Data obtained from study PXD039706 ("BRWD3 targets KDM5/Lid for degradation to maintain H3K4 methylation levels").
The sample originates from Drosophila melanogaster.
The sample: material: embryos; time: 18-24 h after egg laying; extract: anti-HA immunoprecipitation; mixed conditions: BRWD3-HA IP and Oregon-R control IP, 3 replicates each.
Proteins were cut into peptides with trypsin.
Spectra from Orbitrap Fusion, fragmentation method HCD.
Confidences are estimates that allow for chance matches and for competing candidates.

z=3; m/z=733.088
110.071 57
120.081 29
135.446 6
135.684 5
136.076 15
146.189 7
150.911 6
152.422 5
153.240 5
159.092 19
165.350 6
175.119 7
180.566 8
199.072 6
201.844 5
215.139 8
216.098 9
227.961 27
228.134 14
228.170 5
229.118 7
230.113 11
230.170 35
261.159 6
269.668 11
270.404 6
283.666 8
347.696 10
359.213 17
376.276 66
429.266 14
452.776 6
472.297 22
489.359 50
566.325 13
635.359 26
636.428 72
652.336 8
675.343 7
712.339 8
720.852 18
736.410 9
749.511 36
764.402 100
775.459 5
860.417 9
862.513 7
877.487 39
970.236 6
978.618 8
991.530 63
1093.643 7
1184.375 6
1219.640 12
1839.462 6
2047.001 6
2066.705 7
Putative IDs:
1) [TMT6plex]-EIYELNLDTQLFLK[TMT6plex] (99%)
Mods: a TMT 6/10/11-plex tag on the N-terminus and a TMT 6/10/11-plex tag on K14 | Calculated mass: 2196.2448 Da | Explained intensity: 65% | Bonds covered: 12 of 13 | Species: Drosophila melanogaster | Precursor neutral mass: 2196.242 Da | Order not shown by the fragments: T9-Q10
Identified fragments: {"b4": 764.402, "y3": 636.428, "y1": 376.276, "b6": 991.530, "y2": 489.359, "b5": 877.487, "y4": 749.511, "intact tag": 230.170, "imm(F)": 120.081, "b3": 635.359, "b2": 472.297, "b1": 359.213, "imm(Y)": 136.076, "int LN": 228.134, "b8": 1219.640, "int TQ": 230.113, "a4": 736.410, "y6": 978.618, "y7": 1093.643, "int LD": 229.118, "int LF": 261.159}